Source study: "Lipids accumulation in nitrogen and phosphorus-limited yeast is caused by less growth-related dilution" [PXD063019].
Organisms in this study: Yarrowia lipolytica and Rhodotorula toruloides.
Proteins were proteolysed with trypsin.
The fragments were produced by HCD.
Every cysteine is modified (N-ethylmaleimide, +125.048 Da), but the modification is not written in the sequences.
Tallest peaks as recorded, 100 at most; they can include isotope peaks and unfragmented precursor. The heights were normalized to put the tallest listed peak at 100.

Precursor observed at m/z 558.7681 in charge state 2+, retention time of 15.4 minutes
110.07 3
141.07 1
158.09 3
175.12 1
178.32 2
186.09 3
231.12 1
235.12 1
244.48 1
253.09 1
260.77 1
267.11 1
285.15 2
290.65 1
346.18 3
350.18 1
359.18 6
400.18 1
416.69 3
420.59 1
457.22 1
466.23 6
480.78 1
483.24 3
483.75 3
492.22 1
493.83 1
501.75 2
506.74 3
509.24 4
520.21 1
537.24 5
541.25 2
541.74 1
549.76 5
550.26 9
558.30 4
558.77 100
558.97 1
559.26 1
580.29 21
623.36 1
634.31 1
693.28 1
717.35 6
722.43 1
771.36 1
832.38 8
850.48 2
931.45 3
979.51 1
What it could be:
  NAVDHPHGGGR 99%
PTMs: none; Chemical formula: C45H69N19O15; Share of listed intensity explained: 87%; Cleavages seen: 8 of 10; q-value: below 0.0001; Protein: Large ribosomal subunit protein uL2m (FGENESH: predicted gene_8.105, A0A0K3CFA8); Position in protein: 347-357; Observed mass: 1115.522 Da; Termini: one end was not made by the enzyme; Residues whose order the peaks leave open: none
Interpreted peaks: precursor++ = 558.77, y6+ = 580.29, precursor-NH3++ = 550.26, y8+ = 832.38, y7+ = 717.35, y9++ = 466.23, y7++ = 359.18, precursor-H2O++ = 549.76, b5+ = 537.24, a5+ = 509.24, a2+ = 158.09, b2+ = 186.09, y9+ = 931.45, Imm-H = 110.07, y4+ = 346.18, y8++ = 416.69, y5+ = 483.24, b3+ = 285.15, y10++ = 501.75, b4+ = 400.18, int(DH) = 253.09, y9-H2O++ = 457.22, y6++ = 290.65, b5-NH3+ = 520.21, y1+ = 175.12, b7+ = 771.36, int(HP) = 235.12